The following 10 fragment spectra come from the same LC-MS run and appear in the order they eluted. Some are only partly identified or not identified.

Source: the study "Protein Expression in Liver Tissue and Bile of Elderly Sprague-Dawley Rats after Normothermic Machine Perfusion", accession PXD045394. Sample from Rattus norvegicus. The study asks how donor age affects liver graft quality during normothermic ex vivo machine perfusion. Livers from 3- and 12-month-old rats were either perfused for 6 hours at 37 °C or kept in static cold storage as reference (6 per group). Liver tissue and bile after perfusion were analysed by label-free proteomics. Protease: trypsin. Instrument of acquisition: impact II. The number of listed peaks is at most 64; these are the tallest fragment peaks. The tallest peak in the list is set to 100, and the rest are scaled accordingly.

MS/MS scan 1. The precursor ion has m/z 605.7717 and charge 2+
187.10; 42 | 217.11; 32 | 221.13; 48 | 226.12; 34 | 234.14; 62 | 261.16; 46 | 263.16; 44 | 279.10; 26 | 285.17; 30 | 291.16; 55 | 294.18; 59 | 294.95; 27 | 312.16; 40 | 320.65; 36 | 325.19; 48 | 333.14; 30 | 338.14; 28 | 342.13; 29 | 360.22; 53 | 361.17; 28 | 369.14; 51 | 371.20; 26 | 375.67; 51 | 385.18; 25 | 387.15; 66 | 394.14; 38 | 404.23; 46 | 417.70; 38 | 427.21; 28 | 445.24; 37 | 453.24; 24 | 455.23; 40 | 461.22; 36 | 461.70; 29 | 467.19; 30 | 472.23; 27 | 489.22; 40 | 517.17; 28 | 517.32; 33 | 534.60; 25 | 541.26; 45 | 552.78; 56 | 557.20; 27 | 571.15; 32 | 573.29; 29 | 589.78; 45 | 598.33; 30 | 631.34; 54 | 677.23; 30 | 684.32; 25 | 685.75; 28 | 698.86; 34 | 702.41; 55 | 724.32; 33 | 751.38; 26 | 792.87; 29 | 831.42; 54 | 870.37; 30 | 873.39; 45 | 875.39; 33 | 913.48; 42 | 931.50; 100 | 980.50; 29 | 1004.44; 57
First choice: KQFNPEEMST (90%)
Modifications: none
Bonds covered: 4 of 9
Labelled peaks:
187.10; 42 (?) | 217.11; 32 (?) | 221.13; 48 (?) | 226.12; 34 (?) | 234.14; 62 (?) | 261.16; 46 (?) | 263.16; 44 (?) | 279.10; 26 (?) | 285.17; 30 (?) | 291.16; 55 (?) | 294.18; 59 (?) | 294.95; 27 (?) | 312.16; 40 (?) | 320.65; 36 (?) | 325.19; 48 (?) | 333.14; 30 (?) | 338.14; 28 (y3) | 342.13; 29 (?) | 360.22; 53 (?) | 361.17; 28 (?) | 369.14; 51 (?) | 371.20; 26 (?) | 375.67; 51 (?) | 385.18; 25 (?) | 387.15; 66 (?) | 394.14; 38 (?) | 404.23; 46 (b3) | 417.70; 38 (?) | 427.21; 28 (?) | 445.24; 37 (?) | 453.24; 24 (?) | 455.23; 40 (?) | 461.22; 36 (?) | 461.70; 29 (?) | 467.19; 30 (y4) | 472.23; 27 (?) | 489.22; 40 (?) | 517.17; 28 (?) | 517.32; 33 (?) | 534.60; 25 (?) | 541.26; 45 (?) | 552.78; 56 (?) | 557.20; 27 (?) | 571.15; 32 (?) | 573.29; 29 (?) | 589.78; 45 (?) | 598.33; 30 (?) | 631.34; 54 (?) | 677.23; 30 (?) | 684.32; 25 (?) | 685.75; 28 (?) | 698.86; 34 (?) | 702.41; 55 (?) | 724.32; 33 (?) | 751.38; 26 (?) | 792.87; 29 (?) | 831.42; 54 (?) | 870.37; 30 (?) | 873.39; 45 (?) | 875.39; 33 (?) | 913.48; 42 (?) | 931.50; 100 (?) | 980.50; 29 (?) | 1004.44; 57 (b8)

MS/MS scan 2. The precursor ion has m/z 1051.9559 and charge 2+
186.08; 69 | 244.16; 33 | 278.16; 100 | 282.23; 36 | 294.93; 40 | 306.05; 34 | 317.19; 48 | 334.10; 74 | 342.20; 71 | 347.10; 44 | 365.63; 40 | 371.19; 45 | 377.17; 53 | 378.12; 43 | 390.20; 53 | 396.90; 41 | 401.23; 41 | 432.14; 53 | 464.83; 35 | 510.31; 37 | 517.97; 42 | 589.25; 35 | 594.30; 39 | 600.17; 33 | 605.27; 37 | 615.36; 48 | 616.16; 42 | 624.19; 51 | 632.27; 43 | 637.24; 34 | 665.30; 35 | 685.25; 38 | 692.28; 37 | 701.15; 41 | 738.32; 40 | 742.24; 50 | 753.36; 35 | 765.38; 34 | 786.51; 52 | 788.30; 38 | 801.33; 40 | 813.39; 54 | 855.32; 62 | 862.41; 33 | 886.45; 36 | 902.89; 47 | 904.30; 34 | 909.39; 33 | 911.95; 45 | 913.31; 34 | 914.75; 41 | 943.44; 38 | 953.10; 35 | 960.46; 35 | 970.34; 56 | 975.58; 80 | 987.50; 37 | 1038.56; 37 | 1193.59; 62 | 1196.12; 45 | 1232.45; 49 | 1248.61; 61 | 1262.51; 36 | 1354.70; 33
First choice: (+42.01)-MDGSGDHLGGGGPTSSEQIMK (60%)
Labelled peaks:
186.08; 69 (?) | 244.16; 33 (?) | 278.16; 100 (?) | 282.23; 36 (?) | 294.93; 40 (?) | 306.05; 34 (?) | 317.19; 48 (?) | 334.10; 74 (?) | 342.20; 71 (?) | 347.10; 44 (?) | 365.63; 40 (?) | 371.19; 45 (?) | 377.17; 53 (?) | 378.12; 43 (?) | 390.20; 53 (?) | 396.90; 41 (?) | 401.23; 41 (?) | 432.14; 53 (?) | 464.83; 35 (?) | 510.31; 37 (?) | 517.97; 42 (?) | 589.25; 35 (?) | 594.30; 39 (?) | 600.17; 33 (?) | 605.27; 37 (?) | 615.36; 48 (?) | 616.16; 42 (?) | 624.19; 51 (?) | 632.27; 43 (?) | 637.24; 34 (?) | 665.30; 35 (?) | 685.25; 38 (?) | 692.28; 37 (?) | 701.15; 41 (?) | 738.32; 40 (?) | 742.24; 50 (b7) | 753.36; 35 (?) | 765.38; 34 (?) | 786.51; 52 (?) | 788.30; 38 (?) | 801.33; 40 (?) | 813.39; 54 (?) | 855.32; 62 (b8) | 862.41; 33 (?) | 886.45; 36 (?) | 902.89; 47 (?) | 904.30; 34 (?) | 909.39; 33 (?) | 911.95; 45 (?) | 913.31; 34 (?) | 914.75; 41 (?) | 943.44; 38 (?) | 953.10; 35 (?) | 960.46; 35 (?) | 970.34; 56 (?) | 975.58; 80 (?) | 987.50; 37 (?) | 1038.56; 37 (?) | 1193.59; 62 (?) | 1196.12; 45 (?) | 1232.45; 49 (?) | 1248.61; 61 (y13) | 1262.51; 36 (?) | 1354.70; 33 (?)

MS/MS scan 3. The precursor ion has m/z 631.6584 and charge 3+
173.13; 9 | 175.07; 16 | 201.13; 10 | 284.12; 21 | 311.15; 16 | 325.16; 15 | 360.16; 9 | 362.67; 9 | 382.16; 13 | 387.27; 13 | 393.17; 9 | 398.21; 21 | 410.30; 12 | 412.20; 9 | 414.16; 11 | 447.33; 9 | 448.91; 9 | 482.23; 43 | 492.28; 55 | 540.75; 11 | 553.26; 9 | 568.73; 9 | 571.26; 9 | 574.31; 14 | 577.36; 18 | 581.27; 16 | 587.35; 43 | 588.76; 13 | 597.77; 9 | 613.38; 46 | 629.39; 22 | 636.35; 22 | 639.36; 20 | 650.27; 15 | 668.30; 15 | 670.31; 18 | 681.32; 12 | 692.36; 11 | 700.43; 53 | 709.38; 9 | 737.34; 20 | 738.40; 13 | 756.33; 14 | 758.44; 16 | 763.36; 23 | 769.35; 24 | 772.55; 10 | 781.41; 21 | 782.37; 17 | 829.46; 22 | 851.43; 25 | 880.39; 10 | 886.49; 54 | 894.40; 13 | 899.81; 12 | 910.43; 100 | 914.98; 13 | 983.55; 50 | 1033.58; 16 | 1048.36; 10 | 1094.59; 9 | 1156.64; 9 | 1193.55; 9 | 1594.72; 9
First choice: GSDHLASLEPGELAELVR (90%)
Modifications: none
Bonds covered: 8 of 17
Labelled peaks:
173.13; 9 (?) | 175.07; 16 (?) | 201.13; 10 (?) | 284.12; 21 (internal EPG) | 311.15; 16 (?) | 325.16; 15 (?) | 360.16; 9 (?) | 362.67; 9 (?) | 382.16; 13 (?) | 387.27; 13 (y3) | 393.17; 9 (?) | 398.21; 21 (?) | 410.30; 12 (?) | 412.20; 9 (?) | 414.16; 11 (?) | 447.33; 9 (?) | 448.91; 9 (?) | 482.23; 43 (?) | 492.28; 55 (y9++) | 540.75; 11 (?) | 553.26; 9 (?) | 568.73; 9 (?) | 571.26; 9 (?) | 574.31; 14 (?) | 577.36; 18 (?) | 581.27; 16 (b6) | 587.35; 43 (y5) | 588.76; 13 (?) | 597.77; 9 (?) | 613.38; 46 (?) | 629.39; 22 (?) | 636.35; 22 (?) | 639.36; 20 (?) | 650.27; 15 (?) | 668.30; 15 (b7) | 670.31; 18 (?) | 681.32; 12 (?) | 692.36; 11 (?) | 700.43; 53 (y6) | 709.38; 9 (?) | 737.34; 20 (?) | 738.40; 13 (?) | 756.33; 14 (?) | 758.44; 16 (?) | 763.36; 23 (?) | 769.35; 24 (?) | 772.55; 10 (?) | 781.41; 21 (?) | 782.37; 17 (?) | 829.46; 22 (y7) | 851.43; 25 (?) | 880.39; 10 (?) | 886.49; 54 (y8) | 894.40; 13 (?) | 899.81; 12 (?) | 910.43; 100 (b9) | 914.98; 13 (?) | 983.55; 50 (y9) | 1033.58; 16 (?) | 1048.36; 10 (?) | 1094.59; 9 (y10-H2O) | 1156.64; 9 (?) | 1193.55; 9 (b12) | 1594.72; 9 (?)

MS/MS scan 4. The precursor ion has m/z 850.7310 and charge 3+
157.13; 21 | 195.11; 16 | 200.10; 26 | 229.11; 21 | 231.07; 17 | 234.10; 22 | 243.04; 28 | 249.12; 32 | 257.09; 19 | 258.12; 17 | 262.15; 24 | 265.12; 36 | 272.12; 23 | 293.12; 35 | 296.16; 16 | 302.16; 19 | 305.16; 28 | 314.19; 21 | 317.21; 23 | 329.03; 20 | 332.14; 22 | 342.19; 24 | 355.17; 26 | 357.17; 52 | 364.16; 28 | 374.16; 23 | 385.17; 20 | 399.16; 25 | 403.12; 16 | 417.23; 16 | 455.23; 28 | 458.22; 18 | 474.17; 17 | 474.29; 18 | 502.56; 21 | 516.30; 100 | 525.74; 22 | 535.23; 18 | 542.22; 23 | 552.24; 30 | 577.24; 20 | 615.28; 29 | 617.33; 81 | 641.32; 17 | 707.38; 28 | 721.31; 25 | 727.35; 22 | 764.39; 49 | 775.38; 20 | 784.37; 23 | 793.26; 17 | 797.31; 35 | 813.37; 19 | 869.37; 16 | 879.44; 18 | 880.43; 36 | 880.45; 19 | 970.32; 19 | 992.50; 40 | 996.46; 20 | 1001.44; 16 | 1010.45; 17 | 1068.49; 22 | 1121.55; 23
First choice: ITYHPDGPEGQAYEIDFTPPFR (90%)
Modifications: none
Bonds covered: 9 of 21
Labelled peaks:
157.13; 21 (?) | 195.11; 16 (?) | 200.10; 26 (?) | 229.11; 21 (?) | 231.07; 17 (?) | 234.10; 22 (?) | 243.04; 28 (?) | 249.12; 32 (?) | 257.09; 19 (?) | 258.12; 17 (?) | 262.15; 24 (?) | 265.12; 36 (?) | 272.12; 23 (?) | 293.12; 35 (?) | 296.16; 16 (internal TPP) | 302.16; 19 (?) | 305.16; 28 (y2-NH3) | 314.19; 21 (?) | 317.21; 23 (?) | 329.03; 20 (?) | 332.14; 22 (?) | 342.19; 24 (?) | 355.17; 26 (b6-H2O++) | 357.17; 52 (?) | 364.16; 28 (?) | 374.16; 23 (?) | 385.17; 20 (?) | 399.16; 25 (?) | 403.12; 16 (?) | 417.23; 16 (?) | 455.23; 28 (?) | 458.22; 18 (?) | 474.17; 17 (?) | 474.29; 18 (?) | 502.56; 21 (?) | 516.30; 100 (y4) | 525.74; 22 (?) | 535.23; 18 (?) | 542.22; 23 (?) | 552.24; 30 (?) | 577.24; 20 (?) | 615.28; 29 (?) | 617.33; 81 (y5) | 641.32; 17 (?) | 707.38; 28 (?) | 721.31; 25 (?) | 727.35; 22 (b6) | 764.39; 49 (y6) | 775.38; 20 (?) | 784.37; 23 (b7) | 793.26; 17 (?) | 797.31; 35 (?) | 813.37; 19 (?) | 869.37; 16 (?) | 879.44; 18 (y7) | 880.43; 36 (?) | 880.45; 19 (y7 13C) | 970.32; 19 (?) | 992.50; 40 (y8) | 996.46; 20 (?) | 1001.44; 16 (?) | 1010.45; 17 (b9) | 1068.49; 22 (?) | 1121.55; 23 (y9)

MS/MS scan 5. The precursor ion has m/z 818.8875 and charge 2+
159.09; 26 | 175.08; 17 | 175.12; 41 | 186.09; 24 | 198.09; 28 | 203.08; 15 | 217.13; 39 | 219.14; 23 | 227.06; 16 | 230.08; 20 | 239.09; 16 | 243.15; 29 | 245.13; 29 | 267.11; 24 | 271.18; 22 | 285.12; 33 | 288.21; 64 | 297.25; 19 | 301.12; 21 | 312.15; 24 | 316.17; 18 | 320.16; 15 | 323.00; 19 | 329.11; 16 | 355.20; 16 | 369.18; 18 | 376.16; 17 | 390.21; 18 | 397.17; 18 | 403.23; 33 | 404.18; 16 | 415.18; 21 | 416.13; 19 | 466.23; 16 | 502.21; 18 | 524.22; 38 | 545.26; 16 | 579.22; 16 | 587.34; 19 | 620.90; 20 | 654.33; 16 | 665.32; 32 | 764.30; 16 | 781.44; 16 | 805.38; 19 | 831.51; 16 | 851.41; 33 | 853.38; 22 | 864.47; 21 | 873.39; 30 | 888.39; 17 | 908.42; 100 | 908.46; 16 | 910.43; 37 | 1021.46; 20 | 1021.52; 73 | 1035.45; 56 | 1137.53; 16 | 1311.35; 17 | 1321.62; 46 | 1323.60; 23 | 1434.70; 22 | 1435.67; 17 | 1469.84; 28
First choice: AMLGQDIGWFDDLR (99%)
Modifications: none
Bonds covered: 9 of 13
Labelled peaks:
159.09; 26 (imm W) | 175.08; 17 (?) | 175.12; 41 (y1) | 186.09; 24 (?) | 198.09; 28 (?) | 203.08; 15 (?) | 217.13; 39 (?) | 219.14; 23 (?) | 227.06; 16 (?) | 230.08; 20 (?) | 239.09; 16 (?) | 243.15; 29 (?) | 245.13; 29 (?) | 267.11; 24 (?) | 271.18; 22 (y2-NH3) | 285.12; 33 (?) | 288.21; 64 (y2) | 297.25; 19 (?) | 301.12; 21 (internal GQD) | 312.15; 24 (?) | 316.17; 18 (b3) | 320.16; 15 (?) | 323.00; 19 (?) | 329.11; 16 (?) | 355.20; 16 (?) | 369.18; 18 (?) | 376.16; 17 (?) | 390.21; 18 (?) | 397.17; 18 (?) | 403.23; 33 (y3) | 404.18; 16 (?) | 415.18; 21 (?) | 416.13; 19 (?) | 466.23; 16 (?) | 502.21; 18 (?) | 524.22; 38 (?) | 545.26; 16 (?) | 579.22; 16 (?) | 587.34; 19 (?) | 620.90; 20 (?) | 654.33; 16 (?) | 665.32; 32 (y5) | 764.30; 16 (?) | 781.44; 16 (?) | 805.38; 19 (?) | 831.51; 16 (?) | 851.41; 33 (y6) | 853.38; 22 (?) | 864.47; 21 (?) | 873.39; 30 (?) | 888.39; 17 (?) | 908.42; 100 (y7) | 908.46; 16 (?) | 910.43; 37 (?) | 1021.46; 20 (?) | 1021.52; 73 (y8) | 1035.45; 56 (?) | 1137.53; 16 (?) | 1311.35; 17 (?) | 1321.62; 46 (y11) | 1323.60; 23 (?) | 1434.70; 22 (y12) | 1435.67; 17 (?) | 1469.84; 28 (?)

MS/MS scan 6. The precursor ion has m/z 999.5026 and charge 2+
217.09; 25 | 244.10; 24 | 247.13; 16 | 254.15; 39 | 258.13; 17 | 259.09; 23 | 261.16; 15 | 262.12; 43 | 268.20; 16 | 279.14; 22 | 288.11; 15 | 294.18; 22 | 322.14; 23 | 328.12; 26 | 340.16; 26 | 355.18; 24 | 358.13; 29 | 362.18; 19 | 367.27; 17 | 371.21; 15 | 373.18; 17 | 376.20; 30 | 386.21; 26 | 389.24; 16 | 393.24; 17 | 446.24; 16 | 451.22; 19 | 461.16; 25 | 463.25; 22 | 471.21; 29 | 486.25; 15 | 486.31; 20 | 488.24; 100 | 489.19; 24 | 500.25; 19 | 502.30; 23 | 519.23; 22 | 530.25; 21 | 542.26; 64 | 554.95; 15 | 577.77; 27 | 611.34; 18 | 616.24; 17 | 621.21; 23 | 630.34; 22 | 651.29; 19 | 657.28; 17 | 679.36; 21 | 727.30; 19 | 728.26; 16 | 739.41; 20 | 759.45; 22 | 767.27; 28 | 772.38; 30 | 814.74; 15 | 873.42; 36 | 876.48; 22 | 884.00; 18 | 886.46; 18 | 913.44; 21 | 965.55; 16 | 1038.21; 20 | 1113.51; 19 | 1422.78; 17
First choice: EEIFGPVLTVYVYPDEK (90%)
Modifications: none
Bonds covered: 6 of 16
Labelled peaks:
217.09; 25 (?) | 244.10; 24 (?) | 247.13; 16 (?) | 254.15; 39 (?) | 258.13; 17 (?) | 259.09; 23 (b2) | 261.16; 15 (?) | 262.12; 43 (?) | 268.20; 16 (?) | 279.14; 22 (?) | 288.11; 15 (?) | 294.18; 22 (?) | 322.14; 23 (?) | 328.12; 26 (?) | 340.16; 26 (?) | 355.18; 24 (?) | 358.13; 29 (?) | 362.18; 19 (?) | 367.27; 17 (?) | 371.21; 15 (?) | 373.18; 17 (?) | 376.20; 30 (?) | 386.21; 26 (?) | 389.24; 16 (?) | 393.24; 17 (?) | 446.24; 16 (?) | 451.22; 19 (?) | 461.16; 25 (?) | 463.25; 22 (?) | 471.21; 29 (y4-NH3) | 486.25; 15 (?) | 486.31; 20 (?) | 488.24; 100 (y4) | 489.19; 24 (?) | 500.25; 19 (?) | 502.30; 23 (?) | 519.23; 22 (?) | 530.25; 21 (?) | 542.26; 64 (?) | 554.95; 15 (?) | 577.77; 27 (?) | 611.34; 18 (?) | 616.24; 17 (?) | 621.21; 23 (?) | 630.34; 22 (?) | 651.29; 19 (y5) | 657.28; 17 (?) | 679.36; 21 (?) | 727.30; 19 (?) | 728.26; 16 (?) | 739.41; 20 (?) | 759.45; 22 (?) | 767.27; 28 (?) | 772.38; 30 (b7) | 814.74; 15 (?) | 873.42; 36 (?) | 876.48; 22 (?) | 884.00; 18 (?) | 886.46; 18 (?) | 913.44; 21 (y7) | 965.55; 16 (?) | 1038.21; 20 (?) | 1113.51; 19 (?) | 1422.78; 17 (y12)

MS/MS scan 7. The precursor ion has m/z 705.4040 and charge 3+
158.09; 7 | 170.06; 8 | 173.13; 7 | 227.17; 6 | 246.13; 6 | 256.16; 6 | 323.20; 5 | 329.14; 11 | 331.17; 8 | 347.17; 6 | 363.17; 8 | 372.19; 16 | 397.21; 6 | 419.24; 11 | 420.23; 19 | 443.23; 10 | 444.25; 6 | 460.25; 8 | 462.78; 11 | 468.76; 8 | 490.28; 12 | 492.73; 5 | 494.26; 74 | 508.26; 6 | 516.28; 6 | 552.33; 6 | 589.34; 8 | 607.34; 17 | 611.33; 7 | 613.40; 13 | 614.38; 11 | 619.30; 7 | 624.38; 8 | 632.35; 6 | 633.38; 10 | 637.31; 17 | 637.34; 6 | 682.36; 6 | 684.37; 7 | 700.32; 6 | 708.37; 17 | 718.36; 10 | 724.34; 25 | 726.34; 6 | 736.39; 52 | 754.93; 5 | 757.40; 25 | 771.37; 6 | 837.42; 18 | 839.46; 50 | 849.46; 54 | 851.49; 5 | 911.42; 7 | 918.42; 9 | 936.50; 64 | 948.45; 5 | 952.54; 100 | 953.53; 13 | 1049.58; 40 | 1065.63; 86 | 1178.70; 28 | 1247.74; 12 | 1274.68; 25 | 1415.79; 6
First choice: TLLRPEEILLSIEIPYSK (99%)
Modifications: none
Bonds covered: 9 of 17
Labelled peaks:
158.09; 7 (?) | 170.06; 8 (?) | 173.13; 7 (?) | 227.17; 6 (?) | 246.13; 6 (?) | 256.16; 6 (?) | 323.20; 5 (?) | 329.14; 11 (?) | 331.17; 8 (?) | 347.17; 6 (?) | 363.17; 8 (?) | 372.19; 16 (?) | 397.21; 6 (y3) | 419.24; 11 (?) | 420.23; 19 (b7++) | 443.23; 10 (?) | 444.25; 6 (?) | 460.25; 8 (?) | 462.78; 11 (?) | 468.76; 8 (y8++) | 490.28; 12 (?) | 492.73; 5 (?) | 494.26; 74 (y4) | 508.26; 6 (?) | 516.28; 6 (y9-H2O++) | 552.33; 6 (?) | 589.34; 8 (?) | 607.34; 17 (y5) | 611.33; 7 (?) | 613.40; 13 (?) | 614.38; 11 (?) | 619.30; 7 (?) | 624.38; 8 (b11-H2O++) | 632.35; 6 (?) | 633.38; 10 (b11++) | 637.31; 17 (?) | 637.34; 6 (?) | 682.36; 6 (?) | 684.37; 7 (?) | 700.32; 6 (?) | 708.37; 17 (?) | 718.36; 10 (?) | 724.34; 25 (?) | 726.34; 6 (?) | 736.39; 52 (y6) | 754.93; 5 (?) | 757.40; 25 (?) | 771.37; 6 (?) | 837.42; 18 (?) | 839.46; 50 (b7) | 849.46; 54 (y7) | 851.49; 5 (?) | 911.42; 7 (?) | 918.42; 9 (?) | 936.50; 64 (y8) | 948.45; 5 (?) | 952.54; 100 (b8) | 953.53; 13 (?) | 1049.58; 40 (y9) | 1065.63; 86 (b9) | 1178.70; 28 (b10) | 1247.74; 12 (b11-H2O) | 1274.68; 25 (?) | 1415.79; 6 (?)

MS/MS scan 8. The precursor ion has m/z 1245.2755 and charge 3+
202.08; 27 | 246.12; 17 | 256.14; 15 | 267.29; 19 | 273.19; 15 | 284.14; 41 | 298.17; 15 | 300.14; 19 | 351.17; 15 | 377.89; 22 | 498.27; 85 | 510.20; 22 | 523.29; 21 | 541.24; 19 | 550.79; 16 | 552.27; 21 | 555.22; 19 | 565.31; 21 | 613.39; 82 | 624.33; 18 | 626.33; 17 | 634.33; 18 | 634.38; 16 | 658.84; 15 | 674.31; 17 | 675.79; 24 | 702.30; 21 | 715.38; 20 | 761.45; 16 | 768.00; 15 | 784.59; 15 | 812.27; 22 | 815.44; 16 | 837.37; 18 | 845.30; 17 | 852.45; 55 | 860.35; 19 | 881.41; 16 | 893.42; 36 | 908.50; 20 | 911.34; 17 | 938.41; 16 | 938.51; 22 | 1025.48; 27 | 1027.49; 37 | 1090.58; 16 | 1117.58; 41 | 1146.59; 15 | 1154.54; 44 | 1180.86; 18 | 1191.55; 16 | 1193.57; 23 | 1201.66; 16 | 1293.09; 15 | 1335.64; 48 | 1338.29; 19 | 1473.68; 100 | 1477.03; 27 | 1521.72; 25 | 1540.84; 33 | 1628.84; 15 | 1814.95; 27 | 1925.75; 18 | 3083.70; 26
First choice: TVHGAVSVTPPAPTLLSGEPWYPWYSWQQPPER (90%)
Modifications: none
Bonds covered: 8 of 32
Labelled peaks:
202.08; 27 (?) | 246.12; 17 (?) | 256.14; 15 (?) | 267.29; 19 (?) | 273.19; 15 (?) | 284.14; 41 (?) | 298.17; 15 (internal VTP) | 300.14; 19 (?) | 351.17; 15 (?) | 377.89; 22 (?) | 498.27; 85 (y4) | 510.20; 22 (?) | 523.29; 21 (?) | 541.24; 19 (?) | 550.79; 16 (?) | 552.27; 21 (?) | 555.22; 19 (?) | 565.31; 21 (b6) | 613.39; 82 (?) | 624.33; 18 (?) | 626.33; 17 (y5) | 634.33; 18 (b7-H2O) | 634.38; 16 (?) | 658.84; 15 (?) | 674.31; 17 (?) | 675.79; 24 (?) | 702.30; 21 (?) | 715.38; 20 (?) | 761.45; 16 (?) | 768.00; 15 (?) | 784.59; 15 (?) | 812.27; 22 (?) | 815.44; 16 (?) | 837.37; 18 (?) | 845.30; 17 (?) | 852.45; 55 (b9) | 860.35; 19 (?) | 881.41; 16 (?) | 893.42; 36 (?) | 908.50; 20 (?) | 911.34; 17 (?) | 938.41; 16 (?) | 938.51; 22 (?) | 1025.48; 27 (?) | 1027.49; 37 (y8) | 1090.58; 16 (?) | 1117.58; 41 (b12) | 1146.59; 15 (?) | 1154.54; 44 (?) | 1180.86; 18 (?) | 1191.55; 16 (?) | 1193.57; 23 (?) | 1201.66; 16 (?) | 1293.09; 15 (?) | 1335.64; 48 (y22-H2O++) | 1338.29; 19 (?) | 1473.68; 100 (y11) | 1477.03; 27 (?) | 1521.72; 25 (?) | 1540.84; 33 (?) | 1628.84; 15 (?) | 1814.95; 27 (b19) | 1925.75; 18 (?) | 3083.70; 26 (?)

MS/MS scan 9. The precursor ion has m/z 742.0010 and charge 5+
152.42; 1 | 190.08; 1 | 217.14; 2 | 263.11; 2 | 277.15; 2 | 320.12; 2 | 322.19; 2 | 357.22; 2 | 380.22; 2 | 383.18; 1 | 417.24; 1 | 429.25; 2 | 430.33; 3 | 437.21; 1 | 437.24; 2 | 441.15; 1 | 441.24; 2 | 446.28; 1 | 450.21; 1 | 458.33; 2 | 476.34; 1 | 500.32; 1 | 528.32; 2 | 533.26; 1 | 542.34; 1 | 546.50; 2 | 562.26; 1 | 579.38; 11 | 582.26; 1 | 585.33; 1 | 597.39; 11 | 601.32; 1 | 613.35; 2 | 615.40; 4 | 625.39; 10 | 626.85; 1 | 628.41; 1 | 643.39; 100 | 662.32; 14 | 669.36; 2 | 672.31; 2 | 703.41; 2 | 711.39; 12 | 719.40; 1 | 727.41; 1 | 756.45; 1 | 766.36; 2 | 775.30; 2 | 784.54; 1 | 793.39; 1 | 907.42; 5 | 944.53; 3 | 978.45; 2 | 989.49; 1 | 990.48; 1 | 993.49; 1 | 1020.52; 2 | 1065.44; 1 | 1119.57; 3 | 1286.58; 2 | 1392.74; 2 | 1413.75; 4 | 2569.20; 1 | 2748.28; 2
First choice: AHLNDLENIVPFLGIGLLYSLSGPDLSTALIHFR (90%)
Modifications: none
Bonds covered: 9 of 33
Labelled peaks:
152.42; 1 (?) | 190.08; 1 (?) | 217.14; 2 (?) | 263.11; 2 (?) | 277.15; 2 (?) | 320.12; 2 (?) | 322.19; 2 (b3) | 357.22; 2 (?) | 380.22; 2 (?) | 383.18; 1 (?) | 417.24; 1 (?) | 429.25; 2 (y7++) | 430.33; 3 (?) | 437.21; 1 (?) | 437.24; 2 (?) | 441.15; 1 (?) | 441.24; 2 (y3-H2O) | 446.28; 1 (?) | 450.21; 1 (?) | 458.33; 2 (?) | 476.34; 1 (?) | 500.32; 1 (?) | 528.32; 2 (?) | 533.26; 1 (?) | 542.34; 1 (?) | 546.50; 2 (?) | 562.26; 1 (?) | 579.38; 11 (?) | 582.26; 1 (?) | 585.33; 1 (?) | 597.39; 11 (?) | 601.32; 1 (?) | 613.35; 2 (?) | 615.40; 4 (?) | 625.39; 10 (?) | 626.85; 1 (y11-NH3++) | 628.41; 1 (?) | 643.39; 100 (?) | 662.32; 14 (?) | 669.36; 2 (?) | 672.31; 2 (?) | 703.41; 2 (?) | 711.39; 12 (?) | 719.40; 1 (?) | 727.41; 1 (?) | 756.45; 1 (y6) | 766.36; 2 (?) | 775.30; 2 (?) | 784.54; 1 (?) | 793.39; 1 (b7) | 907.42; 5 (b8) | 944.53; 3 (y8) | 978.45; 2 (?) | 989.49; 1 (?) | 990.48; 1 (?) | 993.49; 1 (?) | 1020.52; 2 (b9) | 1065.44; 1 (?) | 1119.57; 3 (b10) | 1286.58; 2 (?) | 1392.74; 2 (?) | 1413.75; 4 (y13) | 2569.20; 1 (?) | 2748.28; 2 (?)

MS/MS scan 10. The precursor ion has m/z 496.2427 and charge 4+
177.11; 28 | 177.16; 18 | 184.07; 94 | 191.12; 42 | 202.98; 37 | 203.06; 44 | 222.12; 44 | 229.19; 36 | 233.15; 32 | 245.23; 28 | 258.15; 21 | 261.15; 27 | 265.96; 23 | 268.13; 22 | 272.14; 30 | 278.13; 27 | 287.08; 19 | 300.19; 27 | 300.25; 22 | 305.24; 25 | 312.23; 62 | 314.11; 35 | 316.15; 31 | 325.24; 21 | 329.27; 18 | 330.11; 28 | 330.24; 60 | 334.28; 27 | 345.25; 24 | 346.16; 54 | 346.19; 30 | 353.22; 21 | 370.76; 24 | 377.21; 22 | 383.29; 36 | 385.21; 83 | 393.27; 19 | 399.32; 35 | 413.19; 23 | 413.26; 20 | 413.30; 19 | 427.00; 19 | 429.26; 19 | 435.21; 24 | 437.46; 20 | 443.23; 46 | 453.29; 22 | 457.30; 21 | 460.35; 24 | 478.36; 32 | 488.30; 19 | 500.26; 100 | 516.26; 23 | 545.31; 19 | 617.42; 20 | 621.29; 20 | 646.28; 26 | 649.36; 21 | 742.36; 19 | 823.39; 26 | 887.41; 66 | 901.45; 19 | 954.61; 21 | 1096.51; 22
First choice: RLDMELEMAFFVGPGNR (90%)
Modifications: none
Bonds covered: 6 of 16
Labelled peaks:
177.11; 28 (?) | 177.16; 18 (?) | 184.07; 94 (?) | 191.12; 42 (?) | 202.98; 37 (?) | 203.06; 44 (?) | 222.12; 44 (y4++) | 229.19; 36 (?) | 233.15; 32 (?) | 245.23; 28 (?) | 258.15; 21 (?) | 261.15; 27 (?) | 265.96; 23 (?) | 268.13; 22 (?) | 272.14; 30 (y2-NH3) | 278.13; 27 (?) | 287.08; 19 (?) | 300.19; 27 (?) | 300.25; 22 (?) | 305.24; 25 (?) | 312.23; 62 (?) | 314.11; 35 (?) | 316.15; 31 (?) | 325.24; 21 (?) | 329.27; 18 (?) | 330.11; 28 (?) | 330.24; 60 (?) | 334.28; 27 (?) | 345.25; 24 (?) | 346.16; 54 (?) | 346.19; 30 (y3) | 353.22; 21 (?) | 370.76; 24 (?) | 377.21; 22 (?) | 383.29; 36 (?) | 385.21; 83 (b3) | 393.27; 19 (?) | 399.32; 35 (?) | 413.19; 23 (?) | 413.26; 20 (?) | 413.30; 19 (?) | 427.00; 19 (?) | 429.26; 19 (?) | 435.21; 24 (b7-H2O++) | 437.46; 20 (?) | 443.23; 46 (y4) | 453.29; 22 (?) | 457.30; 21 (?) | 460.35; 24 (?) | 478.36; 32 (?) | 488.30; 19 (?) | 500.26; 100 (y5) | 516.26; 23 (b4) | 545.31; 19 (?) | 617.42; 20 (?) | 621.29; 20 (?) | 646.28; 26 (?) | 649.36; 21 (?) | 742.36; 19 (?) | 823.39; 26 (?) | 887.41; 66 (b7) | 901.45; 19 (?) | 954.61; 21 (?) | 1096.51; 22 (?)